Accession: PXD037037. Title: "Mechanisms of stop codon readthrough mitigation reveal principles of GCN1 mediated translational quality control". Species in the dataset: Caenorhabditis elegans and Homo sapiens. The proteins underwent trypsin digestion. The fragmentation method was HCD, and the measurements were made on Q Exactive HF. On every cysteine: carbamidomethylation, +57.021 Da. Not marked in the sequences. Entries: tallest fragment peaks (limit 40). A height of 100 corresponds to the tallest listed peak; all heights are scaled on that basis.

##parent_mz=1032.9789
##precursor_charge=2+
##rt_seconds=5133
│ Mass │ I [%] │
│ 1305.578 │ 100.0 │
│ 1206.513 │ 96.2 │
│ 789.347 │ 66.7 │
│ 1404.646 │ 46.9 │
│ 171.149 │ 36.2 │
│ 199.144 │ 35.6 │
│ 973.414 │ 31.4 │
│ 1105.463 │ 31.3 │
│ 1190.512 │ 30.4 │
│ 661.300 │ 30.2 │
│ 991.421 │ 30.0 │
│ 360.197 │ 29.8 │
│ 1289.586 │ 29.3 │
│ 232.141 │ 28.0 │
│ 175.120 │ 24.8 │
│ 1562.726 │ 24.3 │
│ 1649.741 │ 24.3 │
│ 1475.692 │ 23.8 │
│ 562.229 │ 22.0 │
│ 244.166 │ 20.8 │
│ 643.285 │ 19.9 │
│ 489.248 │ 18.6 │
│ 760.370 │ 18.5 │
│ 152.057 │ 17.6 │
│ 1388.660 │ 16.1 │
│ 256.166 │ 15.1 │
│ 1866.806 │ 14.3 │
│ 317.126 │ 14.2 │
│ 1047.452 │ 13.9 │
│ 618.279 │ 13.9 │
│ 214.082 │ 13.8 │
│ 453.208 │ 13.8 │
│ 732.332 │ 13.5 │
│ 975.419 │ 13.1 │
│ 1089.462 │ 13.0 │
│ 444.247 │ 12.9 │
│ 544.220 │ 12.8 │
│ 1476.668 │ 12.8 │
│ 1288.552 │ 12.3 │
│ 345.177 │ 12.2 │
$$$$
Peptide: VVGCSSAVVTNW(ox)GNEEQGR
Confidence in the match: fair
Measured neutral mass: 2063.943 Da
Peak annotations: 171.149 is a2+ | 175.120 is y1+ | 199.144 is b2+ | 232.141 is y2+ | 256.166 is b3+ | 317.126 is NW(ox) internal | 345.177 is SSAV internal | 360.197 is y3+ | 489.248 is y4+ | 618.279 is y5+ | 643.285 is b7-H2O+ | 661.300 is b7+ | 732.332 is y6+ | 760.370 is b8+ | 789.347 is y7+ | 973.414 is y8-H2O+ | 991.421 is y8+ | 1105.463 is y9+ | 1206.513 is y10+ | 1288.552 is y11-NH3+ | 1305.578 is y11+ | 1404.646 is y12+ | 1475.692 is y13+ | 1562.726 is y14+ | 1649.741 is y15+ | 1866.806 is y17+